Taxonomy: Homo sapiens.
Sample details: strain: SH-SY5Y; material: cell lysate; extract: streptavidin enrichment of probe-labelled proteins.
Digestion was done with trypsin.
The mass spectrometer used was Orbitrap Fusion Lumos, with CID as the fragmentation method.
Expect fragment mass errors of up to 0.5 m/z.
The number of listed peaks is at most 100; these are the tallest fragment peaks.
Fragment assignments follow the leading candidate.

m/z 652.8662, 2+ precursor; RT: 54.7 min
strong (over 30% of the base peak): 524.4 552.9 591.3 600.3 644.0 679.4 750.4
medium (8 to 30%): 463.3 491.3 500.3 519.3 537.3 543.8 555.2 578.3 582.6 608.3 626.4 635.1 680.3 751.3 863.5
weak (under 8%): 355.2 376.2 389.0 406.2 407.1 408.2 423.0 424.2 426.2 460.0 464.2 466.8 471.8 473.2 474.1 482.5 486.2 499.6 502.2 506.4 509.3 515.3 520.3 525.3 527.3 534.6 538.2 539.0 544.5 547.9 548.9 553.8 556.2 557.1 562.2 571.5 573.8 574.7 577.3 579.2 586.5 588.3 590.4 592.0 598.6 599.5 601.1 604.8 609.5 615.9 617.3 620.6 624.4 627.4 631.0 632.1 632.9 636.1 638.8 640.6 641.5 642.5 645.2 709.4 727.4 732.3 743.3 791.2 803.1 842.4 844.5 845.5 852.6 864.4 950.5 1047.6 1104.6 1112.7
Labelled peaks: 463.3 [y2], 578.3 [y3], 679.4 [y4], 750.4 [y5], 863.5 [y6], 950.5 [y7], 1047.6 [y8], 524.4 [y8 2+], 1104.6 [y9], 552.9 [y9 2+], 355.2 [b4], 555.2 [b6], 626.4 [b7], 727.4 [b8], 842.4 [b9], 543.8 [y9-H2O 2+], 537.3 [b6-H2O], 608.3 [b7-H2O], 709.4 [b8-H2O], 600.3 [b10 2+ or y10-H2O 2+], 644.0 [precursor-H2O 2+], 464.2 [y2 M+1], 538.2 [b6-H2O M+1], 556.2 [b6 M+1], 579.2 [y3 M+1], 627.4 [b7 M+1], 680.3 [y4 M+1], 751.3 [y5 M+1], 864.4 [y6 M+1]
Peptide candidates:
  SLGPSLATDK(tmt)S (prob. 99%)
Formula: C53[13C]4H98N13[15N]O20; Calculated monoisotopic mass: 1303.7186 Da; Error: -0.6 ppm; Explained intensity: 64%; Bonds covered: 8 of 10; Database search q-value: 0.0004; Protein: Thioredoxin-related transmembrane protein 1 (TMX1, Q9H3N1); Residues: 270-280; Species: Homo sapiens; Stretches of unproven order: S1-L2, K10-S11